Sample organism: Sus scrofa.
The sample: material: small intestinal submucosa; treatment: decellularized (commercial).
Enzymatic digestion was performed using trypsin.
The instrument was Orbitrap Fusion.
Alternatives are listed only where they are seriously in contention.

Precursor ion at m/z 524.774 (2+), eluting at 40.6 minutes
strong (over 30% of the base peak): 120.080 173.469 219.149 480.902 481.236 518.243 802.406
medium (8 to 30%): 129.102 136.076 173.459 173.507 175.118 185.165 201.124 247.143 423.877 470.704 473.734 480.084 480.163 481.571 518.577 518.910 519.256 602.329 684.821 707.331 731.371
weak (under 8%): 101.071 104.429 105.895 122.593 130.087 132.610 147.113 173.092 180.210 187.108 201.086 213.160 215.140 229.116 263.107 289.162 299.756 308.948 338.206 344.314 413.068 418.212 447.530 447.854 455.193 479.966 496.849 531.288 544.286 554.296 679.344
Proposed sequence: FVAEALENR (almost certain, 99%)
Formula: C46H73N13O15
Theoretical neutral mass: 1047.5349 Da
Bonds covered: 7 of 8
Identified fragments: y1 at 175.118, y2 at 289.162, y3 at 418.212, y4 at 531.288, y5 at 602.329, y6 at 731.371, y7 at 802.406, b2 at 247.143, a2 at 219.149, F immonium at 120.080